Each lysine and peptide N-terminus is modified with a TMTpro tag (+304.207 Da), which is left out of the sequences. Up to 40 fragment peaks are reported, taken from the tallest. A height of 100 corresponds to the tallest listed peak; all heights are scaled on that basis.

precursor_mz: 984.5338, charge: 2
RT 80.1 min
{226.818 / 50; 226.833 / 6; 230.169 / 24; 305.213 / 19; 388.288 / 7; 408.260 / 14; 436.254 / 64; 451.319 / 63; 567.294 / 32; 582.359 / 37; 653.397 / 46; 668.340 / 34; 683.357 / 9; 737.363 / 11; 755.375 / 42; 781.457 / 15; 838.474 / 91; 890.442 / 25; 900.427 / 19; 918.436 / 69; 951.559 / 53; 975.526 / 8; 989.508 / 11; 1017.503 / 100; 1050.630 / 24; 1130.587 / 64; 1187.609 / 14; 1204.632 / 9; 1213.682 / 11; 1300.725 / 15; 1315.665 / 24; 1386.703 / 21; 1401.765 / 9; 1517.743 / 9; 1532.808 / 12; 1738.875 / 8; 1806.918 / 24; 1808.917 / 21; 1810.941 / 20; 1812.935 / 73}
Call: MMTSYVIGQAMK
Match probability: 99%
Mods: only the fixed ones | Theoretical neutral mass: 1967.0539 Da | Mass error: -0.5 ppm | Share of listed intensity explained: 79% | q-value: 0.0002 | Measured neutral mass: 1967.053 Da | Order not shown by the fragments: none
Explained peaks: cleaved tag 305.213, a1 408.260, b1 436.254, y1 451.319, b2 567.294, y2 582.359, y3 653.397, b3 668.340, b4-H2O 737.363, b4 755.375, y4 781.457, y5 838.474, a5 890.442, b5-H2O 900.427, b5 918.436, y6 951.559, prec-H2O^2 975.526, a6 989.508, b6 1017.503, y7 1050.630, b7 1130.587, b8 1187.609, y8 1213.682, y9 1300.725, b9 1315.665, b10 1386.703, y10 1401.765, b11 1517.743, y11 1532.808

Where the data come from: Proteins were proteolysed with trypsin. Spectra from Orbitrap Fusion Lumos.